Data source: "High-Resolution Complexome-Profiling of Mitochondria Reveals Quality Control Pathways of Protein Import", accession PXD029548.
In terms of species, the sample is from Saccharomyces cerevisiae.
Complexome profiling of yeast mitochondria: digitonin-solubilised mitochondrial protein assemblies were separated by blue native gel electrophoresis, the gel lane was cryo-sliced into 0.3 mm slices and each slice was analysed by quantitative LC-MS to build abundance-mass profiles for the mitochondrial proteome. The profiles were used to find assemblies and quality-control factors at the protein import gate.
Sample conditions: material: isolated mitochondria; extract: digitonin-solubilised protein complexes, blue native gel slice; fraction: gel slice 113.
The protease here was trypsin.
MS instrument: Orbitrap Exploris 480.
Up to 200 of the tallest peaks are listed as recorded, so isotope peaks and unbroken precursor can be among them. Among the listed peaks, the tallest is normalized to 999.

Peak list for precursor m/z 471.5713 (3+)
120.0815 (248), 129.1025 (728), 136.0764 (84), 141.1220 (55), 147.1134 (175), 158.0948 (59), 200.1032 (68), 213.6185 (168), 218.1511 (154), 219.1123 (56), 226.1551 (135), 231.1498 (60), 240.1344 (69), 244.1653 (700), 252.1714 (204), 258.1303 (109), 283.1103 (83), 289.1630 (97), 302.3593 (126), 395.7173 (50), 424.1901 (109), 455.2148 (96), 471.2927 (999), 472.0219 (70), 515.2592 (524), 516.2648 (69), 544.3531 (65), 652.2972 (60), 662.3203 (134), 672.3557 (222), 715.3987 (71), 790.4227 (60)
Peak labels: 120.0815 -> Imm-F, 136.0764 -> Imm-Y, 158.0948 -> y1-NH3, 258.1303 -> y4^2, 283.1103 -> a2, 289.1630 -> y2, 395.7173 -> y6^2, 424.1901 -> b3, 515.2592 -> y4, 516.2648 -> y4 iso1, 662.3203 -> y5, 790.4227 -> y6
Shortlist:
  M[Oxidation]YLAQKFPENR, 0.99
Chemical formula: C63H97N17O18S
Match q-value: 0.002
Residues the ladder does not order: M1-L3, A4-Q5, P8-E9, N10-R11